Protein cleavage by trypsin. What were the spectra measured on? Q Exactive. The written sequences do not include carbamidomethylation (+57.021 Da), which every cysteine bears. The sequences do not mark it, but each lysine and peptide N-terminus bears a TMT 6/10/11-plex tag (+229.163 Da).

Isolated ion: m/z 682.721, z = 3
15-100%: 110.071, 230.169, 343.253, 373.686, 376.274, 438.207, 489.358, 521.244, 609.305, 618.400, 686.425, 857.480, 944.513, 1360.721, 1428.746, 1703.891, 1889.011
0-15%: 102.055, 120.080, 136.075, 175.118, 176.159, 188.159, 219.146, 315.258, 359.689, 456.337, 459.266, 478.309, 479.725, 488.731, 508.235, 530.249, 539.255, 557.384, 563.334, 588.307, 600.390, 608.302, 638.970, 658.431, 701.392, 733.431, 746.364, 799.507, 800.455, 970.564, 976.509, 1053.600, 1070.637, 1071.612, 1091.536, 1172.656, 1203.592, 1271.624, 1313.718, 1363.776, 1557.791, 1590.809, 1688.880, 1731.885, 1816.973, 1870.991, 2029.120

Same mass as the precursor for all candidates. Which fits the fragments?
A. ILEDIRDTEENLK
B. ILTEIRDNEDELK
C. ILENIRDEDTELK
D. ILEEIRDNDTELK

B, namely ILTEIRDNEDELK.

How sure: 99%
Identified fragments: 230.17 -> cleaved tag, 1428.75 -> b(10), 1360.72 -> y(9), 686.43 -> b(4), 376.27 -> y(1), 618.40 -> y(3), 343.25 -> b(1), 1703.89 -> y(12), 489.36 -> y(2), 315.26 -> a(1), 456.34 -> b(2), 1070.64 -> b(7), 1557.79 -> b(11), 733.43 -> y(4), 102.06 -> immonium E, 557.38 -> b(3), 1091.54 -> y(7), 1590.81 -> y(11), 799.51 -> b(5), 976.51 -> y(6), 658.43 -> a(4), 1053.60 -> b(7)-NH3, 600.39 -> y(3)-H2O, 1313.72 -> b(9), 478.31 -> b(6)++